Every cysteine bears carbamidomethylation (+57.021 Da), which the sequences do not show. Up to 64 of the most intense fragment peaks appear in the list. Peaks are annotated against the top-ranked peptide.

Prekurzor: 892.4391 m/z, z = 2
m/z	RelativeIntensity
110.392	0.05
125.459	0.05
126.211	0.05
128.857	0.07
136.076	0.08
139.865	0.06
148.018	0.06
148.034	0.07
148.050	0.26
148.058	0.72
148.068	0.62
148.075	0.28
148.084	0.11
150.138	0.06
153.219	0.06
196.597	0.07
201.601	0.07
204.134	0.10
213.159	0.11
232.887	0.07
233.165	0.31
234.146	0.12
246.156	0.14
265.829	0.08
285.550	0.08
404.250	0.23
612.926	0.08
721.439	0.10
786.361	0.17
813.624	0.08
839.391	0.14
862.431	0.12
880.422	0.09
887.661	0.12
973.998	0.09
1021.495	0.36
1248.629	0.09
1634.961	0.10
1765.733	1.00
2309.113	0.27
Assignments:
  136.08 immonium Y
  204.13 y2
  213.16 b2
  404.25 y4
  786.36 y13²⁺
  1021.50 y9
  1248.63 y11
What it could be:
1) LVYCNLCEQSISLGK [90%]
Formula: C76H126N20O25S2
Precursor mass error: -0.4 ppm
Share of listed intensity explained: 17%
Organism: Mus musculus
Neutral mass: 1782.864 Da
Stretches of unproven order: L1-V2, Y3-C4, N5-L6, C7-I11, S12-L13, G14-K15

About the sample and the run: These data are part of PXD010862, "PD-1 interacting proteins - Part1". The sample under study is from Mus musculus. Conditions of this sample: material: CD4+ effector T cells; extract: Strep-Tactin affinity purification of PD-1 complexes. Digestion protease: trypsin. The instrument was Orbitrap Fusion Lumos. Fragments with a clear isotope pattern were recalculated as singly charged ions.